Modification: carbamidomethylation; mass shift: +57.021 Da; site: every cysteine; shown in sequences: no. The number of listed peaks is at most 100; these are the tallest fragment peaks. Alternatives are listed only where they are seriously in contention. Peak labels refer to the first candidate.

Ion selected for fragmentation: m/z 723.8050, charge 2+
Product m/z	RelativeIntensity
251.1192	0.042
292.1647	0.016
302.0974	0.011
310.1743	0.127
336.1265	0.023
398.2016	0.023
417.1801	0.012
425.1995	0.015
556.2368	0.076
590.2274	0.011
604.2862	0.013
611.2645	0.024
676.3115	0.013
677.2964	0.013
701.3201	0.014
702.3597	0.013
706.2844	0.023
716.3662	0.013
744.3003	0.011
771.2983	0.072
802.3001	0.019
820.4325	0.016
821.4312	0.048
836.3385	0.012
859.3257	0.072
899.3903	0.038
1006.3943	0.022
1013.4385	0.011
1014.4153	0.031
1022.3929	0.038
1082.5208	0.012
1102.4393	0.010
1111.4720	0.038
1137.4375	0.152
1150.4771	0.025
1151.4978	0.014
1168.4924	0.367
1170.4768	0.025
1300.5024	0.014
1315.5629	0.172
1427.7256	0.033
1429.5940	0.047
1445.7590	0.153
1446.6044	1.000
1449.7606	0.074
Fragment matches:
310.1743  y2
425.1995  y3
611.2645  y5
771.2983  y6
899.3903  y7
1014.4153  y8
1111.4720  y9
556.2368  y9²⁺
1168.4924  y10
1315.5629  y11
676.3115  b6
836.3385  b7
1022.3929  b9
1137.4375  b10
1300.5024  b11
292.1647  y2-H2O
1150.4771  y10-H2O
251.1192  a2
1446.6044  precursor
302.0974  int GED
398.2016  int GPDK
Best hit: MFGPDKCGEDYK
How sure: confident
Modifications: only the fixed ones
Elemental formula: C62H91N15O21S2
Monoisotopic mass: 1445.5955 Da
Precursor mass error: -0.1 ppm
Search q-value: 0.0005
Precursor neutral mass: 1445.595 Da
Termini: one end was not made by the enzyme

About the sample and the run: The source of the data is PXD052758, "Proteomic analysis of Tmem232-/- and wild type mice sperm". The sample was prepared from Mus musculus. The sample: material: sperm from caudal epididymis; time: 8 weeks old; multiplexed genotypes: Tmem232 knockout and wild type. The peptides result from digestion with trypsin. The measurements were made on timsTOF Pro. Processing: isotope clusters collapsed and converted to charge 1; other peaks left as measured.